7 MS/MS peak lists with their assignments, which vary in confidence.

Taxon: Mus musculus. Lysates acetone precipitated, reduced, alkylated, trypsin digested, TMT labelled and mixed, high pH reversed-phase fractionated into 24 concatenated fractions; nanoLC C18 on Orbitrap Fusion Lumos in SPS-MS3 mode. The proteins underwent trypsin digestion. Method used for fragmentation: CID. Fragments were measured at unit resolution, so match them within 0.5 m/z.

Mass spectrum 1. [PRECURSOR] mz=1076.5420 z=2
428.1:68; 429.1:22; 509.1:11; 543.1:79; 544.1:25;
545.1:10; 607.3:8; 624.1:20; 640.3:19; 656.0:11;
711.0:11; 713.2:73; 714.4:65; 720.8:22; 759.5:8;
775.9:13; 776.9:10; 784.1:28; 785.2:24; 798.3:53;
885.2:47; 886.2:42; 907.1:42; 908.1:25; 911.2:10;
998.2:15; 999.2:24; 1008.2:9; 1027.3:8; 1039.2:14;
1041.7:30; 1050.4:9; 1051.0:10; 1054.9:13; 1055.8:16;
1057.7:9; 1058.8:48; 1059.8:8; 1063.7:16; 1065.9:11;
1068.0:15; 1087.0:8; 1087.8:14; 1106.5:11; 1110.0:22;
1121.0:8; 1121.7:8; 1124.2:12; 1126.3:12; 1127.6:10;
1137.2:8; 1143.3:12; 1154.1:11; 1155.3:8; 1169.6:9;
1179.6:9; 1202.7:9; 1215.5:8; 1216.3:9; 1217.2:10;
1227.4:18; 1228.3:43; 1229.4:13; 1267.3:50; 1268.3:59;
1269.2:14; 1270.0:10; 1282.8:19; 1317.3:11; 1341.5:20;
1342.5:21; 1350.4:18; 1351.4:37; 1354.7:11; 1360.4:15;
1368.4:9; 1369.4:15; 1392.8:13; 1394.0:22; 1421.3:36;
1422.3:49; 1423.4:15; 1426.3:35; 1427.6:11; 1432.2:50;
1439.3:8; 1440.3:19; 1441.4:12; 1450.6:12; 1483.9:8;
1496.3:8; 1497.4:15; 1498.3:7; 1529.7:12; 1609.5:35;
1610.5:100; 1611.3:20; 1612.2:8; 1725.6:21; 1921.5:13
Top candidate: [TMT6plex]-AC[Trioxidation]GDSTLTQITAGLDPVGR (prob. 85%)
Modifications: a TMT 6/10/11-plex tag on the N-terminus and trioxidation on C2 | Elemental formula: C85[13C]4H151N24[15N]O34S | Share of listed intensity explained: 32% | From protein: Guanine nucleotide-binding protein G(I)/G(S)/G(T) subunit beta-2 (Gnb2, P62880)
Peak labels: 428.1 (y4); 543.1 (y5 +D); 656.0 (y6 +L); 713.2 (y7 +G); 885.2 (y9 +TA); 1126.3 (y11 +QI); 1227.4 (y12 +T); 509.1 (b3 +[TMT6plex]-AC[Trioxidation]G); 624.1 (b4 +D); 711.0 (b5 +S); 1267.3 (b10); 1368.4 (b11 +T); 1496.3 (b13 +AG); 1609.5 (b14 +L); 907.1 (b7-H2O); 1008.2 (b8-H2O); 1137.2 (b9-NH3); 1350.4 (b11-H2O); 1421.3 (b12-H2O); 784.1 (y8 or a6); 998.2 (a8 or y10); 429.1 (y4 iso1); 544.1 (y5 iso1); 908.1 (b7-H2O iso1)

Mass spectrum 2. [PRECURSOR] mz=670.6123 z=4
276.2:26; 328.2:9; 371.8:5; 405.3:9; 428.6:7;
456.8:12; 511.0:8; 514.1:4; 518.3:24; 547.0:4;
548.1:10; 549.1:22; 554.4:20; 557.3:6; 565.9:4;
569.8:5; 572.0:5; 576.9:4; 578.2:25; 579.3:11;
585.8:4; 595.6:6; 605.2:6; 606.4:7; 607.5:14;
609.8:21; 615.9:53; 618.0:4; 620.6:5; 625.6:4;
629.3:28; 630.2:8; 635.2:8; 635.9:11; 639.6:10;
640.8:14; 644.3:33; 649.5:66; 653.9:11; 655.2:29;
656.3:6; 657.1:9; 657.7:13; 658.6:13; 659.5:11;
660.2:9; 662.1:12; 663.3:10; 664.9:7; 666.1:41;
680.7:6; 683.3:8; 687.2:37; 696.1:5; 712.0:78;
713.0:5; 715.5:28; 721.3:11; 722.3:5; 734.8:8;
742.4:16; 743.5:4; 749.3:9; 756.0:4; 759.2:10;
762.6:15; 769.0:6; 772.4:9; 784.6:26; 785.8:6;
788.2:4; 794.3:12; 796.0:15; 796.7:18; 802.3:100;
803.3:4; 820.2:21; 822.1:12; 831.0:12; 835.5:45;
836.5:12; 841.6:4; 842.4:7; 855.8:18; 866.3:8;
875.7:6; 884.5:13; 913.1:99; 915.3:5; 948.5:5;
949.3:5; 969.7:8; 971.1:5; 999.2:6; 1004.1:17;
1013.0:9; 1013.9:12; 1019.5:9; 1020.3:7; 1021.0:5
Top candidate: [TMT6plex]-LTLYDIAH[Carbamidomethyl]TPGVAADLSHIETR (prob. 70%)
Peak labels: 276.2 (y2 +TR); 405.3 (y3 +E); 518.3 (y4 +I); 655.2 (y5 +H); 328.2 (y5^2); 742.4 (y6 +S); 606.4 (y11^2); 635.2 (y12^2 +G); 831.0 (y15^2 +H[Carbamidomethyl]TP); 615.9 (y17^3 +IA); 835.5 (b5); 948.5 (b6 +I); 607.5 (b8^2 +AH[Carbamidomethyl]); 784.6 (b12^2); 820.2 (b13^2 +A); 855.8 (b14^2 +A); 913.1 (b15^2 +D); 969.7 (b16^2 +L); 1013.0 (b17^2 +S); 802.3 (b20^3 +HIE); 1004.1 (b17-H2O^2); 666.1 (p-H2O^4); 656.3 (y5 iso1); 743.5 (y6 iso1); 836.5 (b5 iso1)

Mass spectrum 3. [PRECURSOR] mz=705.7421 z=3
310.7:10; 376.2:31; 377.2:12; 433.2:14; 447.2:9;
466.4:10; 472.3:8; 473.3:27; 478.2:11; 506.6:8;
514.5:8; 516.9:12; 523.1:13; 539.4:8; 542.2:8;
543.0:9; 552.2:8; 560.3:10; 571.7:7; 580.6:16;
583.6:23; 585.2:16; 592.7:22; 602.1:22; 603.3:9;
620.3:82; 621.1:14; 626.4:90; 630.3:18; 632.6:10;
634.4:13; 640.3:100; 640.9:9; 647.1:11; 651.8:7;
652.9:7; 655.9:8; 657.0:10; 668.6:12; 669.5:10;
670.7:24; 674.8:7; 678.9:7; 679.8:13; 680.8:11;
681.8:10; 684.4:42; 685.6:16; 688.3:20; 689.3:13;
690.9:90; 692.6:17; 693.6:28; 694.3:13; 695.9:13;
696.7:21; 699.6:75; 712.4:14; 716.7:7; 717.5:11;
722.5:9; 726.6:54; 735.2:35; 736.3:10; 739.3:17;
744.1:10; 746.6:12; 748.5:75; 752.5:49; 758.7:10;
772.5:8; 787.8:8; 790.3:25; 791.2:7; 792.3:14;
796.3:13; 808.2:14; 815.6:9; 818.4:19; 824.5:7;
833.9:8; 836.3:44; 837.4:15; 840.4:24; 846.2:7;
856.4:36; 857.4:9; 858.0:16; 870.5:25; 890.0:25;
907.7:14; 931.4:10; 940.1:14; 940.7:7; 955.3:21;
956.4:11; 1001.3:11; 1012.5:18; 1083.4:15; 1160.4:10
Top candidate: [TMT6plex]-EILVGDVGAT[Dehydrated]ITDPFK[TMT6plex] (prob. 70%) / [TMT6plex]-EILVGDVGATIT[Dehydrated]DPFK[TMT6plex] (prob. 10%)
The site of the modification is ambiguous.
Peak labels (top candidate): 376.2 (y1 +K[TMT6plex]); 523.1 (y2 +F); 620.3 (y3 +P); 735.2 (y4 +D); 836.3 (y5 +T); 552.2 (y8^2 +AT[Dehydrated]I); 1160.4 (y9 +G); 580.6 (y9^2); 630.3 (y10^2 +V); 472.3 (b2 +[TMT6plex]-EI); 585.2 (b3 +L); 684.4 (b4 +V); 856.4 (b6 +GD); 955.3 (b7 +V); 1012.5 (b8 +G); 1083.4 (b9 +A); 542.2 (b9^2); 640.3 (b11^2 +T[Dehydrated]I); 690.9 (b12^2 +T); 748.5 (b13^2 +D); 818.4 (y5-H2O); 931.4 (y6-H2O); 571.7 (y9-H2O^2); 678.9 (y11-H2O^2); 787.8 (b14-H2O^2); 699.6 (p-H2O^3); 621.1 (y3 iso1); 685.6 (b4 iso1); 736.3 (y4 iso1); 837.4 (y5 iso1); 857.4 (b6 iso1); 956.4 (b7 iso1)

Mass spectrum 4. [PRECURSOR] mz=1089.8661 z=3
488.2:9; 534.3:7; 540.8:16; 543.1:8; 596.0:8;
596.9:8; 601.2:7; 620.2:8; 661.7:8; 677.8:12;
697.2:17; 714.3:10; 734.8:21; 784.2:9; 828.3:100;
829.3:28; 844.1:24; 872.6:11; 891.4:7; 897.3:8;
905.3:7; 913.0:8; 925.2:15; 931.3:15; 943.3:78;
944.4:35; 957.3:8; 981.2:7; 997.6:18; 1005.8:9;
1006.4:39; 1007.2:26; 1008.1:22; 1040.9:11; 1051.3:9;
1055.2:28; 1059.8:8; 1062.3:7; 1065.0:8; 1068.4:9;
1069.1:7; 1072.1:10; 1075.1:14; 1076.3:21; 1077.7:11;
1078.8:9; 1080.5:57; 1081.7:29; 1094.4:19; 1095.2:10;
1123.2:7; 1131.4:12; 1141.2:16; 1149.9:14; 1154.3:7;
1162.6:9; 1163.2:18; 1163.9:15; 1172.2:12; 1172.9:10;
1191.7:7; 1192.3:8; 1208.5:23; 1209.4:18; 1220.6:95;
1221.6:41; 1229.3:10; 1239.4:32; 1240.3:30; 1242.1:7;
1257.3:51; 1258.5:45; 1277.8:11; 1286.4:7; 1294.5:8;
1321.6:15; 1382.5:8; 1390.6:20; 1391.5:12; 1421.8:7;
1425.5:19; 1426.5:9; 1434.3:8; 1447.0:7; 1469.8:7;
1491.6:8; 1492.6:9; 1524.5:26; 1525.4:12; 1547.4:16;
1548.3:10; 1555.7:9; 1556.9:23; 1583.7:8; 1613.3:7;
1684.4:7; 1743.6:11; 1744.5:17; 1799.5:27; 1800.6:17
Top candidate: [TMT6plex]-GC[Carbamidomethyl]SYFYSYPAVC[Carbamidomethyl]DFLQHN[Deamidated]NLLSILR (prob. 85%) / [TMT6plex]-GC[Carbamidomethyl]SYFYSYPAVC[Carbamidomethyl]DFLQHNN[Deamidated]LLSILR (prob. 10%)
The site of the modification is ambiguous.
Modifications: a TMT 6/10/11-plex tag on the N-terminus, carbamidomethylation on C2, carbamidomethylation on C12 and deamidation on N18 | Elemental formula: C146[13C]4H220N35[15N]O42S2 | Share of listed intensity explained: 59% | From protein: Protein phosphatase 3 catalytic subunit alpha (Ppp3ca, P63328)
Peak labels (top candidate): 488.2 (y4); 601.2 (y5 +L); 714.3 (y6 +L); 828.3 (y7 +N); 943.3 (y8 +N[Deamidated]); 1080.5 (y9 +H); 540.8 (y9^2); 1208.5 (y10 +Q); 1321.6 (y11 +L); 734.8 (y12^2 +F); 1583.7 (y13 +D); 1743.6 (y14 +C[Carbamidomethyl]); 872.6 (y14^2); 957.3 (y16^2 +AV); 1006.4 (y17^2 +P); 1131.4 (y19^2 +SY); 697.2 (b4); 844.1 (b5 +F); 1007.2 (b6 +Y); 1257.3 (b8 +SY); 1524.5 (b11 +PAV); 1684.4 (b12 +C[Carbamidomethyl]); 1799.5 (b13 +D); 1220.6 (b18^2); 1390.6 (b21^2 +NLL); 1062.3 (y9-H2O); 913.0 (y15-H2O^2); 1076.3 (b7-H2O); 1239.4 (b8-H2O); 891.4 (b13-H2O^2); 1229.3 (a8); 1094.4 (b16^2 or b7); 829.3 (y7 iso1); 944.4 (y8 iso1); 1209.4 (y10 iso1); 1240.3 (b8-H2O iso1); 1258.5 (b8 iso1); 1525.4 (b11 iso1); 1800.6 (b13 iso1)

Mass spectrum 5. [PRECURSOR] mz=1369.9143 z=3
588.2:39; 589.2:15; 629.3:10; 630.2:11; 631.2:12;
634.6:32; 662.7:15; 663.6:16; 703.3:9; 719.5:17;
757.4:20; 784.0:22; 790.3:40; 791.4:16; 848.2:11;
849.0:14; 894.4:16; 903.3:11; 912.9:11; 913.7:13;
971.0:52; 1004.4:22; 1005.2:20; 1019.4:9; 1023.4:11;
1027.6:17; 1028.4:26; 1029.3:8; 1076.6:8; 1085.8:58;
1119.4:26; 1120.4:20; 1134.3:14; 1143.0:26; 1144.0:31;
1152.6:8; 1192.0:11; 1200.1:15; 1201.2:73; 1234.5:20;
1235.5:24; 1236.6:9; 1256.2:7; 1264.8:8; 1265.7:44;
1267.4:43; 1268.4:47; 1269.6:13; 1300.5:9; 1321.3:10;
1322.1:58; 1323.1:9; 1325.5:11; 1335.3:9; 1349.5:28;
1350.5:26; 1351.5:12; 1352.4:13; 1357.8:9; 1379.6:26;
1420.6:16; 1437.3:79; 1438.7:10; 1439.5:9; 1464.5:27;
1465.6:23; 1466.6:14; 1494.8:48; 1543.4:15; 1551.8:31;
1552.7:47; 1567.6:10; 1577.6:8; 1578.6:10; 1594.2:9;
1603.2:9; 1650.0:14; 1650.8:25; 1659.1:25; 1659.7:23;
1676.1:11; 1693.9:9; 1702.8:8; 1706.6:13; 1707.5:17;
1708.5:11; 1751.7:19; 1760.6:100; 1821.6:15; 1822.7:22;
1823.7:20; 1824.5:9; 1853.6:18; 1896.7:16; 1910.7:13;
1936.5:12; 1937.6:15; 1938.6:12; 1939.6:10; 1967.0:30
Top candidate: [TMT6plex]-TVAQQHEEDGIEEEDDDDDEIDDDDTISDWNLR at M+2 (prob. 60%) / [TMT6plex]-TVAQQ[Deamidated]HEEDGIEEEDDDDDEIDDDDTISDWNLR at M+1 (prob. 20%) / [TMT6plex]-TVAQ[Deamidated]QHEEDGIEEEDDDDDEIDDDDTISDWNLR at M+1 (prob. 20%)
A deamidated peptide is hard to tell from a heavier isotope of the unmodified one.
From protein: Transportin-1 (Tnpo1, Q8BFY9)
Peak labels (top candidate): 588.2 (y4); 703.3 (y5 +D); 790.3 (y6 +S); 903.3 (y7 +I); 1004.4 (y8 +T); 1119.4 (y9 +D); 1234.5 (y10 +D); 1349.5 (y11 +D); 1464.5 (y12 +D); 1577.6 (y13 +I); 1706.6 (y14 +E); 1821.6 (y15 +D); 629.3 (b4); 757.4 (b5 +Q); 894.4 (b6 +H); 1023.4 (b7 +E); 1152.6 (b8 +E); 1267.4 (b9 +D); 634.6 (b9^2); 662.7 (b10^2 +G); 784.0 (b12^2 +IE); 848.2 (b13^2 +E); 912.9 (b14^2 +E); 1085.8 (b17^2 +DDD); 1143.0 (b18^2 +D); 1264.8 (b20^2 +DE); 1321.3 (b21^2 +I); 1551.8 (b25^2); 589.2 (y4 iso1); 791.4 (y6 iso1); 1120.4 (y9 iso1); 1350.5 (y11 iso1); 1465.6 (y12 iso1)

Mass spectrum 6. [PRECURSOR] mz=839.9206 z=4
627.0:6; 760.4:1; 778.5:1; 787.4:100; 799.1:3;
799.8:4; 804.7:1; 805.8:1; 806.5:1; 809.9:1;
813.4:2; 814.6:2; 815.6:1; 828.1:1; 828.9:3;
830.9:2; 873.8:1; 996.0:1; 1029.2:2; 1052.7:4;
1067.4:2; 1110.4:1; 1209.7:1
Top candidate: [TMT6plex]-RSPNTGPPTDISGTPEGYYMFIETSRPR at M+1 (prob. 90%)
Modifications: a TMT 6/10/11-plex tag on the N-terminus | Elemental formula: C144[13C]4H228N39[15N]O47S | Share of listed intensity explained: 8% | From protein: MAM domain-containing glycosylphosphatidylinositol anchor protein 1 (Mdga1, Q0PMG2)
Peak labels: 1052.7 (y18^2); 627.0 (b10^2); 814.6 (a6)

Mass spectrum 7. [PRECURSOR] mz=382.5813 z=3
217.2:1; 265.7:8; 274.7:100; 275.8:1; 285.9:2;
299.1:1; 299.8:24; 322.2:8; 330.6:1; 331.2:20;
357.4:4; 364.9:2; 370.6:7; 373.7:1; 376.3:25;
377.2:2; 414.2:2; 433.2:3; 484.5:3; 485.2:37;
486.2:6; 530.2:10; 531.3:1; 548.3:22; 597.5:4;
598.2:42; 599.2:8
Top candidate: [TMT6plex]-LAALDGK[TMT6plex] (prob. 95%) / [TMT6plex]-ALAVEGK[TMT6plex] (prob. 5%)
Another sequence also explains some of the peaks.
Modifications: a TMT 6/10/11-plex tag on the N-terminus and a TMT 6/10/11-plex tag on K7 | Elemental formula: C46[13C]8H94N10[15N]2O14 | Share of listed intensity explained: 90% | From protein: A-kinase anchoring protein 17A (Akap17a, A0AAA9WW07) | Termini: one end was not made by the enzyme
Peak labels (top candidate): 376.3 (y1 +K[TMT6plex]); 433.2 (y2 +G); 548.3 (y3 +D); 274.7 (y3^2); 331.2 (y4^2 +L); 485.2 (b3 +[TMT6plex]-LAA); 598.2 (b4 +L); 299.8 (b4^2); 357.4 (b5^2 +D); 530.2 (y3-H2O); 322.2 (y4-H2O^2); 377.2 (y1 iso1); 486.2 (b3 iso1); 531.3 (y3-H2O iso1); 599.2 (b4 iso1)